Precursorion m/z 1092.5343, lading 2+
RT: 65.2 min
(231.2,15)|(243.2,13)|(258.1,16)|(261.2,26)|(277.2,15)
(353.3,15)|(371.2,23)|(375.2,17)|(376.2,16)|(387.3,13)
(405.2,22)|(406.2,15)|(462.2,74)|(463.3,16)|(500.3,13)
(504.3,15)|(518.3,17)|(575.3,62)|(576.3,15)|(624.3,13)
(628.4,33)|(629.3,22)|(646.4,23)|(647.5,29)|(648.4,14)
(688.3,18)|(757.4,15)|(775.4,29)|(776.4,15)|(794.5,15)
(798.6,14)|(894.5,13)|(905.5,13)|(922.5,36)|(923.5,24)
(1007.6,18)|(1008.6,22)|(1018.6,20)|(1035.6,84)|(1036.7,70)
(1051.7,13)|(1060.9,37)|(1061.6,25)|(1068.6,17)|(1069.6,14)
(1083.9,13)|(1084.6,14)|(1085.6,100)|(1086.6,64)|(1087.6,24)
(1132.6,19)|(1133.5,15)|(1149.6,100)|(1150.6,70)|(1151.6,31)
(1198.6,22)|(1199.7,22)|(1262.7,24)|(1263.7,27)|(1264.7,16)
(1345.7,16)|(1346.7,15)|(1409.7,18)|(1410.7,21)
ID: KIEFEQFLPM(+15.99)MQAISNNK - 0.50 / KIEFEQFLPMM(+15.99)QAISNNK - 0.40
Positional isomers that this scan does not fully resolve.
Source protein: Myosin light chain 1/3, skeletal muscle isoform (MYL1, P05976)
Position in protein: 107-124
Species: Homo sapiens
Interpreted peaks (first sequence):
  243.2 y2-H2O
  261.2 y2
  353.3 b3-H2O
  371.2 b3
  375.2 y3
  462.2 y4
  463.3 y4 M+1
  500.3 b4-H2O
  518.3 b4
  575.3 y5
  576.3 y5 M+1
  628.4 y6-H2O
  646.4 y6
  647.5 b5
  648.4 b5 M+1
  757.4 b6-H2O or y7-NH3
  775.4 b6
  776.4 b6 M+1
  894.5 a7
  905.5 y8 or b7-NH3
  922.5 b7
  923.5 b7 M+1
  1007.6 a8
  1018.6 b8-NH3
  1035.6 b8
  1036.7 b8 M+1
  1132.6 b9 or y10-NH3
  1149.6 y10
  1150.6 y10 M+1
  1262.7 y11
  1409.7 y12
  1410.7 b11

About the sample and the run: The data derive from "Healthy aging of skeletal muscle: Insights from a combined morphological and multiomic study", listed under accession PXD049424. Sampled organism(s): Homo sapiens. Sample conditions: material: skeletal muscle biopsy; clinical group: healthy (no neuromuscular disorder); extract: whole tissue protein lysate, tryptic digest. Digestion was done with trypsin. MS/MS on Orbitrap Fusion Lumos, fragmentation by HCD. Low-resolution MS/MS; allow 0.5 m/z on fragment masses.